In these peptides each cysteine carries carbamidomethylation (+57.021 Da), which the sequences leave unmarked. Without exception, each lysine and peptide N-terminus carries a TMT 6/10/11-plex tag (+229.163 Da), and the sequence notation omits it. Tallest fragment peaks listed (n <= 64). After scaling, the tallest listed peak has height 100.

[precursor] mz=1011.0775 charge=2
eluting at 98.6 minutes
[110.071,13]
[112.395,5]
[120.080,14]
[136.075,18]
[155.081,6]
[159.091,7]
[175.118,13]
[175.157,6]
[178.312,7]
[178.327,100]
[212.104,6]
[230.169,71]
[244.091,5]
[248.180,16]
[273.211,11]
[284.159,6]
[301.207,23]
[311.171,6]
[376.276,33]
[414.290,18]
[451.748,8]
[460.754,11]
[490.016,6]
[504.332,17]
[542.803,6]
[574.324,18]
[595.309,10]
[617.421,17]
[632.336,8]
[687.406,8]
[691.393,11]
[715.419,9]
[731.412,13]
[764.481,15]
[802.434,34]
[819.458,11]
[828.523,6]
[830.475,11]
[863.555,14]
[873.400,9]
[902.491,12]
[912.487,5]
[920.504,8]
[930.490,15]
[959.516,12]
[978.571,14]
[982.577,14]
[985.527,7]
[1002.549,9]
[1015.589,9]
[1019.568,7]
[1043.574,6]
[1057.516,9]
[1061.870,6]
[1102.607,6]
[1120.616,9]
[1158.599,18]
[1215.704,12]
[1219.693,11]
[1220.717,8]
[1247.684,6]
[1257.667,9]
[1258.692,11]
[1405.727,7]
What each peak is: y1 +K = 376.276, y2 +Q = 504.332, y3 +L = 617.421, y4 +F = 764.481, y5 +V = 863.555, y6 +D = 978.571, b1 +A = 301.207, b2 +L = 414.290, b3 +C = 574.324, b4 +I = 687.406, b5 +D = 802.434, b6 +Q = 930.490, b7 +L = 1043.574, b8 +D = 1158.599, b9 +V = 1257.667, y10-H2O^2+ = 715.419, b6-H2O = 912.487, a1 = 273.211, a6 = 902.491, imm F = 120.080, cleaved tag = 230.169
First choice: ALCIDQLDVFLQK (prob. 99%)
Mods: only the fixed ones | Bonds covered: 12 of 12 | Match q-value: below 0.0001 | Source protein: RNA-binding protein 26 (RBM26, Q5T8P6) | Residues: 51-63 | Taxon: Homo sapiens | Neutral mass: 2020.140 Da | Residues the ladder does not order: none

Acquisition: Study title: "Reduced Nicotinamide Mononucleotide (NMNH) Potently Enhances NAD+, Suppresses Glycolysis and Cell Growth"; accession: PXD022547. This sample is of Homo sapiens origin. Proteins were digested with trypsin. Acquisition details: instrument Orbitrap Fusion Lumos, fragmentation HCD.